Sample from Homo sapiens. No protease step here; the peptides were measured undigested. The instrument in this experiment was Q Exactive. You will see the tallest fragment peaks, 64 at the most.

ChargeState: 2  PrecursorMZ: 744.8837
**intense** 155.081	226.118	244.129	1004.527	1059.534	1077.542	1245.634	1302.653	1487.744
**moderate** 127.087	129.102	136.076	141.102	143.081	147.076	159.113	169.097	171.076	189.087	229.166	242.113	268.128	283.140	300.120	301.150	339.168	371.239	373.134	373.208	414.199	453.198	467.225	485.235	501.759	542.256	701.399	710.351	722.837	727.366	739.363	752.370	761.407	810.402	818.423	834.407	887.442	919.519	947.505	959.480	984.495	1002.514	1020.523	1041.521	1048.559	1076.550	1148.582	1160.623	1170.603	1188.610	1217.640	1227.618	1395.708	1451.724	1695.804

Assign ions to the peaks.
{"internal GP-CO": 127.087, "y2": 147.076, "internal GP": 155.081, "a2": 159.113, "b2-H2O": 169.097, "b3-H2O": 226.118, "internal GPS": 242.113, "b3": 244.129, "y4-H2O": 283.140, "y4": 301.150, "internal PSGP": 339.168, "y6-H2O": 467.225, "y6": 485.235, "y12-H2O 2+": 501.759, "y7": 542.256, "y9": 710.351, "b9-H2O": 761.407, "a11": 919.519, "b11": 947.505, "y12-H2O": 1002.514, "b12": 1004.527, "y12": 1020.523, "y13-H2O": 1059.534, "y13": 1077.542, "y14": 1148.582, "a14": 1160.623, "b14-H2O": 1170.603, "b14": 1188.610, "a15": 1217.640, "b15-H2O": 1227.618, "b15": 1245.634, "y16": 1302.653, "b17-H2O": 1395.708}

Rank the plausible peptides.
{"SVGPAGPRGPAGPSGPAG": "confident"}

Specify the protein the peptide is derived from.
Collagen alpha-2(I) chain (COL1A2, P08123), residues 1046 to 1063.

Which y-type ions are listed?
y2, y4, y6, y7, y9, y12, y13, y14 and y16.

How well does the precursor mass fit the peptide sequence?
The theoretical m/z is 744.8813, which gives an error of +3.2 ppm.

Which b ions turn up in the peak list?
b3, b11, b12, b14 and b15.